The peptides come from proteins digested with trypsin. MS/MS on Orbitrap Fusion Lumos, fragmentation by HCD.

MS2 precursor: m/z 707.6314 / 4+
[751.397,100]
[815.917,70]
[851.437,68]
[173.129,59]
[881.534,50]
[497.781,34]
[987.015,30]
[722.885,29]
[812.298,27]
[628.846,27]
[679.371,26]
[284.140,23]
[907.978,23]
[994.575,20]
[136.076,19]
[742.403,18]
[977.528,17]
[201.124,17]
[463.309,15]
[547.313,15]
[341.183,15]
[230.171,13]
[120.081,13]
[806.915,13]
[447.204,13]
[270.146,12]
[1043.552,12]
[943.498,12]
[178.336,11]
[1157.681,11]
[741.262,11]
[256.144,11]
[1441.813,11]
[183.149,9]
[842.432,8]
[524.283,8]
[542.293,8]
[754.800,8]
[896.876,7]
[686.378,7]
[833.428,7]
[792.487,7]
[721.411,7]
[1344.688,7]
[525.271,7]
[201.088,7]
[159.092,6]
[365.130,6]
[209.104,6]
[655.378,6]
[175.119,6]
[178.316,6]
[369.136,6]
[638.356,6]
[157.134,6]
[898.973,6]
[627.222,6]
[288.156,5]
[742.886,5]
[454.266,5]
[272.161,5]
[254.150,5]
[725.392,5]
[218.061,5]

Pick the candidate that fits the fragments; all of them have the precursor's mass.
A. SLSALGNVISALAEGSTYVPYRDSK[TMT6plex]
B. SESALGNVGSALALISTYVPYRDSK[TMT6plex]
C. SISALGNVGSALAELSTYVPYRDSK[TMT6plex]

A fits best.

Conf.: 0.99
Assignments:
y11++	751.397
y12++	815.917
y13++	851.437
a2	173.129
y6++	497.781
y16++	987.015
y10++	722.885
y8++	628.846
y9++	679.371
y14++	907.978
imm. Y	136.076
b8	742.403
y6-NH3	977.528
b2	201.124
y2	463.309
y7++	547.313
b4-H2O	341.183
tag ion	230.171
y12-H2O++	806.915
b3-H2O	270.146
y17++	1043.552
y15++	943.498
y13-H2O++	842.432
AE internal	201.088
y14-H2O++	898.973
b3	288.156
y11-NH3++	742.886
b5-H2O	454.266
LSA internal	272.161
LSA-H2O internal	254.150